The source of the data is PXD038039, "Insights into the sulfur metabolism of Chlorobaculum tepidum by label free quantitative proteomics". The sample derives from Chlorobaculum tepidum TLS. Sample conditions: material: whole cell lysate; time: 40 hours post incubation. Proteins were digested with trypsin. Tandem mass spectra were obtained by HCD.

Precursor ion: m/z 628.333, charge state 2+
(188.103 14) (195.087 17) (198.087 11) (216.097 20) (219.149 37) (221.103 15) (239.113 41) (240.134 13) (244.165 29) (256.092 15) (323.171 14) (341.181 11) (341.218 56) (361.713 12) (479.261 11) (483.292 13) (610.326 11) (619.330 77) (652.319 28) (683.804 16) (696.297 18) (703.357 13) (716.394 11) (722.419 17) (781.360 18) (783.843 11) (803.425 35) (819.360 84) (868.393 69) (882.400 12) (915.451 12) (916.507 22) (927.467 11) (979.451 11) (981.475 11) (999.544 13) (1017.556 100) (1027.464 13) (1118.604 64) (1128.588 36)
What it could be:
  HTTLSAEEIVR (prob. 99%)
Monoisotopic mass: 1254.6568 Da
Share of listed intensity explained: 36%
From protein: ATP-dependent protease subunit HslV (hslV, Q8KD62)
Species: Chlorobaculum tepidum
Observed mass: 1254.651 Da
Residues the ladder does not order: A6-R11
Ion assignments: 1017.556 y9+, 619.330 p-H2O++, 1118.604 y10+, 239.113 b2+, 803.425 y7+, 916.507 y8+, 221.103 b2-H2O+, 999.544 y9-H2O+, 716.394 y6+
Probably mixed in: EGSISEWQYR, 2+, precursor 627.79. Ions: 652.319 y4+, 781.360 y5+, 868.393 y6+, 981.475 y7+